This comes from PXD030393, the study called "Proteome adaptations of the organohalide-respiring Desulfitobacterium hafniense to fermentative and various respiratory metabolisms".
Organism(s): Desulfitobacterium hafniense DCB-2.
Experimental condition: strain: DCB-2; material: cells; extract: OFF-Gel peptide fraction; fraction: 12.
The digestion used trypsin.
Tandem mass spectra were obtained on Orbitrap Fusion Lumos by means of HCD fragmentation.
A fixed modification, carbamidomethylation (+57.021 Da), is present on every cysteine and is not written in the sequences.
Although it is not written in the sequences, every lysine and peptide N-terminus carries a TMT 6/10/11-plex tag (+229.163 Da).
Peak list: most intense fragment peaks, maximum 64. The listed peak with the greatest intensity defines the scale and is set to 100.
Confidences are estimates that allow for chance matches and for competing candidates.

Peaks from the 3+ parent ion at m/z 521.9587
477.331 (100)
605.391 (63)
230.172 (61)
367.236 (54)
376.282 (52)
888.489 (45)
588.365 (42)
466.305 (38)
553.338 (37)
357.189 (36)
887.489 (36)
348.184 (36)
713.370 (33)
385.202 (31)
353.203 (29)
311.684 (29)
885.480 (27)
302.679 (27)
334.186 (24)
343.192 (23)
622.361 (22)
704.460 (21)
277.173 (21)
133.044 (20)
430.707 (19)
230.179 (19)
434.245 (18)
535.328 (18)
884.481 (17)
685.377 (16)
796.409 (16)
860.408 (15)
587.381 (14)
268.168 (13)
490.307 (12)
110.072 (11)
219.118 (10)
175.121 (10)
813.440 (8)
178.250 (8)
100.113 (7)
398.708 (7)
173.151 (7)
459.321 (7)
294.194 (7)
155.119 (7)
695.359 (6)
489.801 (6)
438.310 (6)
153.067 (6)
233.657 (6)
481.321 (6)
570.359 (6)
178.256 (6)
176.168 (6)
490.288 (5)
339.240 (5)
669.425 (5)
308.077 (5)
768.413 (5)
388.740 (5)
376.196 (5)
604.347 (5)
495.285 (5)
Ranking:
  HVSCM[Oxidation]VQTK (prob. 99%)
Formula: C60[13C]8H116N16[15N]2O19S2
Precursor error: +14.6 ppm
Intensity explained: 61%
Bond coverage: 8 of 8
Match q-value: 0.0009
Organism: Desulfitobacterium hafniense
Fragment ions:
- 110.07: imm H
- 133.04: imm C(cam)
- 230.17: intact tag
- 233.66: b2++
- 268.17: b3-H2O++
- 277.17: b3++
- 294.19: y3-H2O++
- 308.08: int(CM[Oxidation])
- 339.24: a1
- 348.18: b4-H2O++
- 357.19: b4++
- 367.24: b1
- 376.28: y1
- 430.71: b5++
- 438.31: a2
- 459.32: y2-H2O
- 466.31: b2
- 477.33: y2
- 535.33: b3-H2O
- 553.34: b3
- 587.38: y3-H2O
- 588.37: y3-NH3
- 605.39: y3
- 685.38: a4
- 695.36: b4-H2O
- 704.46: y4
- 713.37: b4
- 796.41: b5-CH4SO
- 860.41: b5